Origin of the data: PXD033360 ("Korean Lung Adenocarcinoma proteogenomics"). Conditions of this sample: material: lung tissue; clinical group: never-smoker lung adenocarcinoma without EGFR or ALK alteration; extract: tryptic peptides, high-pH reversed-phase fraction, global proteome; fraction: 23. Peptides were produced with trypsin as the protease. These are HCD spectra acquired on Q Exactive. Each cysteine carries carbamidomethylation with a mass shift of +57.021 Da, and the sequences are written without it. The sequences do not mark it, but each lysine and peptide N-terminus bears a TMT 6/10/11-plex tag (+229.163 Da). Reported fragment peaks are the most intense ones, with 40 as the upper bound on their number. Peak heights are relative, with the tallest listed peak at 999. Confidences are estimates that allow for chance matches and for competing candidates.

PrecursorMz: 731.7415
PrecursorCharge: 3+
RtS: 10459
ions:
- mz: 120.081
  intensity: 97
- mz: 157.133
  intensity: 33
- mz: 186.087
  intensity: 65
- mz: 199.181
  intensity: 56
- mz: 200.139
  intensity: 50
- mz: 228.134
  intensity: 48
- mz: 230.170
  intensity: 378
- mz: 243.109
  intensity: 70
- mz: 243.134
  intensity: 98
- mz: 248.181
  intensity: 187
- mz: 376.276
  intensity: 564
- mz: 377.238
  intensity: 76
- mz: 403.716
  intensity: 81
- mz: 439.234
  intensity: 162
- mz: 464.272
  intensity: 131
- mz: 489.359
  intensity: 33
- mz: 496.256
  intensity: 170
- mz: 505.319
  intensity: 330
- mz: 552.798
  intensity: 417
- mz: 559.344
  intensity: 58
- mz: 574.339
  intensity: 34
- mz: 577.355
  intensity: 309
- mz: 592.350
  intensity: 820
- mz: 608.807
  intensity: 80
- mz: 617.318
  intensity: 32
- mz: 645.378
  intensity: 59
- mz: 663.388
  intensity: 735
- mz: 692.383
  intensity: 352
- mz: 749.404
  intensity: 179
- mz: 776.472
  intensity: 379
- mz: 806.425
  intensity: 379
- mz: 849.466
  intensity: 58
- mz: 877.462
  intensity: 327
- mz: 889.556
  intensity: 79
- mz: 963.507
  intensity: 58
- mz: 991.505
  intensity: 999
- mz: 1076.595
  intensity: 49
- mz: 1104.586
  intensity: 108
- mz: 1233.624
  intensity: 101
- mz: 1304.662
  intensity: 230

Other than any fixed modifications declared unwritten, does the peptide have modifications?
Yes, deamidation on N4.

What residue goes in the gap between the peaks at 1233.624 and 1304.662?
Peak-to-peak difference 71.038; matches alanine (A), residue mass 71.037.

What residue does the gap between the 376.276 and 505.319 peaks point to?
The distance between the peaks is 129.043, which fits the residue mass of glutamate (E), 129.043.

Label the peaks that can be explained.
376.276: y1 +K, 505.319: y2 +E, 592.350: y3 +S, 663.388: y4 +A, 776.472: y5 +I, 889.556: y6 +I, 377.238: b1 +F, 464.272: b2 +S, 577.355: b3 +L, 692.383: b4 +N[+0.9840], 749.404: b5 +G, 806.425: b6 +G, 877.462: b7 +A, 991.505: b8 +N, 1104.586: b9 +I, 1233.624: b10 +E, 1304.662: b11 +A, 574.339: y3-H2O, 645.378: y4-H2O, 559.344: b3-H2O, 849.466: a7, 963.507: a8, 1076.595: a9, 186.087: int(AN), 200.139: int(NI-CO), 228.134: int(NI), 243.109: int(GAN), 243.134: int(IE), 120.081: Imm-F, 230.170: whole tag

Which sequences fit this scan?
{"FSLN[+0.9840]GGANIEAIIASEK": "99%"}

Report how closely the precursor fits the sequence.
Against the calculated m/z of 731.7438, the error is -3.1 ppm.

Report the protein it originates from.
A-kinase anchor protein 9 (AKAP9, Q99996), residues 3636 to 3652.

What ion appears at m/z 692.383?
Identity of m/z 692.383: b4 - the first 4 residues (FSLN), charge 1+.

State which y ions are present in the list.
y1, y2, y3, y4, y5 and y6.